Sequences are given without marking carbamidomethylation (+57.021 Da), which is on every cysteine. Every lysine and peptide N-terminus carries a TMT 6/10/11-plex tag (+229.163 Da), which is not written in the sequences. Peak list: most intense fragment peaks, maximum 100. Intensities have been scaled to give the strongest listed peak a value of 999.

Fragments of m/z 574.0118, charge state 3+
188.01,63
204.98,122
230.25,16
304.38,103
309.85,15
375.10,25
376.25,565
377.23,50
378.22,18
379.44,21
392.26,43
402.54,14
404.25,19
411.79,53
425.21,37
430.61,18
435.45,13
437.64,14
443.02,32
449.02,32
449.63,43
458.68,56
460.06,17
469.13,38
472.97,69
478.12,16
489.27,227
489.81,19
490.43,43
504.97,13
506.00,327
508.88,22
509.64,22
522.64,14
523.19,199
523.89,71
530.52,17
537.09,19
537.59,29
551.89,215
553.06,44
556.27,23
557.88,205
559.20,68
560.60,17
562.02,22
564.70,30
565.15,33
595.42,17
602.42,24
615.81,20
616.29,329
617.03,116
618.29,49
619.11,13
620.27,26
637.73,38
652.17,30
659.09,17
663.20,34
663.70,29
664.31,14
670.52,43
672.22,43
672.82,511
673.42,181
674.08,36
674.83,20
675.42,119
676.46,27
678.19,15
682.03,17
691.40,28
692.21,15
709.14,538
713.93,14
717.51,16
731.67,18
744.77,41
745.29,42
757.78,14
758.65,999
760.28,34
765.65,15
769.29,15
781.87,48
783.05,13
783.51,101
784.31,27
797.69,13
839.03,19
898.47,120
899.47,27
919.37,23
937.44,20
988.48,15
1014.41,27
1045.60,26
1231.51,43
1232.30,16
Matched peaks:
376.25	y1
489.27	y2
618.29	y3
675.42	y4
411.79	y5²⁺
469.13	y6²⁺
670.52	b4
783.51	b5
392.26	b5²⁺
898.47	b6
1045.60	b7
523.19	b7²⁺
551.89	b8²⁺
616.29	b9²⁺
672.82	b10²⁺
377.23	y1 M+1
619.11	y3 M+1
676.46	y4 M+1
899.47	b6 M+1
Peptide: AQQLIDFGEIK [99%]
Monoisotopic mass: 1718.9973 Da; Backbone bonds with an ion: 7 of 10; Protein: Periplasmic pH-dependent serine endoprotease DegQ (degQ, P39099); Species: Escherichia coli; Stretches of unproven order: A1-L4

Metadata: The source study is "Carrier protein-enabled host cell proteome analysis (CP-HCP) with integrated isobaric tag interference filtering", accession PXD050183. The sample material stems from Escherichia coli. The protease used was trypsin. Peptides were fragmented with CID and the spectra were recorded on Orbitrap Fusion. Fragment tolerance: 0.5 m/z.